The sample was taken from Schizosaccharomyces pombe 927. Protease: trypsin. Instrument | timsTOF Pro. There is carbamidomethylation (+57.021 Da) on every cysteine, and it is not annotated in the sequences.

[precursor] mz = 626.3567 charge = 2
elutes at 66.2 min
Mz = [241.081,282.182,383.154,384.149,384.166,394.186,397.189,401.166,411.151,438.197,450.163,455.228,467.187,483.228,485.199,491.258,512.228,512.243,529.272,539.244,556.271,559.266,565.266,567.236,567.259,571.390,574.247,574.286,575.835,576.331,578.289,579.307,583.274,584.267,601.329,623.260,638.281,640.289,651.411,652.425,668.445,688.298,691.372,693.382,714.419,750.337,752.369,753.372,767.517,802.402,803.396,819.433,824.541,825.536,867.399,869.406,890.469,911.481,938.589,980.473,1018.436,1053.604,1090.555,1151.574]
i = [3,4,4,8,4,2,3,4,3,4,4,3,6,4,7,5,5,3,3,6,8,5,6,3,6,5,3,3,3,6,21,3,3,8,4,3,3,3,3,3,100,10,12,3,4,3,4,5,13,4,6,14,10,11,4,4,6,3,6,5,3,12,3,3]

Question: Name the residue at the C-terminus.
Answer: R, that is, arginine.

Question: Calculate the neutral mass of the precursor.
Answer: Mass (neutral) 1250.699 Da, computed as (m/z − 1.00728) × 2.

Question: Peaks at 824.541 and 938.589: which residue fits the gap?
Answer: Gap: 114.048 | Match: asparagine (N) | Residue mass: 114.043

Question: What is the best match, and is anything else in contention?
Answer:
1) TPDNGVPAIVLR, probability 0.99

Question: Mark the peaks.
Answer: internal-PAI = 282.182, internal-PDNG = 384.149, b4-NH3 = 411.151, b5-H2O = 467.187, b5 = 485.199, a6 = 556.271, b6-NH3 = 567.236, y5 = 571.390, y11^2+ = 575.835, b6 = 584.267, y6-NH3 = 651.411, y6 = 668.445, b8 = 752.369, y7 = 767.517, y8 = 824.541, y9 = 938.589, y10 = 1053.604

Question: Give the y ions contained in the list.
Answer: y5, y6, y7, y8, y9, y10 and y11.

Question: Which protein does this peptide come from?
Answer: Endoplasmic reticulum transmembrane helix translocase (cta4, O14072), residues 358 to 369.

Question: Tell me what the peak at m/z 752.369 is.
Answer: m/z 752.369 is identified as b8, representing the first 8 residues (TPDNGVPA), charge 1+.